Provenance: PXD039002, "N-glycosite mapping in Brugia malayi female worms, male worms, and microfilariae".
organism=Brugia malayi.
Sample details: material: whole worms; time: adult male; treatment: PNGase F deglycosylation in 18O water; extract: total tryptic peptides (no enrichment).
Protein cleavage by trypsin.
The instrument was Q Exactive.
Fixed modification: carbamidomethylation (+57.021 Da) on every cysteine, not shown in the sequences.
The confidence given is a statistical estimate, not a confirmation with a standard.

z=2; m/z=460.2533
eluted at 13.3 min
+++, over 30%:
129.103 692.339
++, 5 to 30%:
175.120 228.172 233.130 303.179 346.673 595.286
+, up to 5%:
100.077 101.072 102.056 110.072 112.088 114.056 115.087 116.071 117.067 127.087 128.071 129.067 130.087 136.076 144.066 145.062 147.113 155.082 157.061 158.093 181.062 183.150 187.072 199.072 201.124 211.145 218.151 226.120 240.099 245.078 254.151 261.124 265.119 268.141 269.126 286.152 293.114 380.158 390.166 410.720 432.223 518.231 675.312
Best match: VKPYEQR, probability 99%
Share of listed intensity explained: 52% | Cleavages seen: 6 of 6 | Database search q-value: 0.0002 | Order not fixed by the main ion series: none
Explained peaks: imm Q at 101.07, imm E at 102.06, imm R-NH3 at 112.09, imm Y at 136.08, y1-NH3 at 158.09, y1 at 175.12, b2-NH3 at 211.15, b2 at 228.17, int PY-CO at 233.13, int PY at 261.12, int YE-CO at 265.12, y2-NH3 at 286.15, int YE at 293.11, y2 at 303.18, y5^2 at 346.67, int PYE at 390.17, y6^2 at 410.72, y3 at 432.22, int PYEQ at 518.23, y4 at 595.29, y5-NH3 at 675.31, y5 at 692.34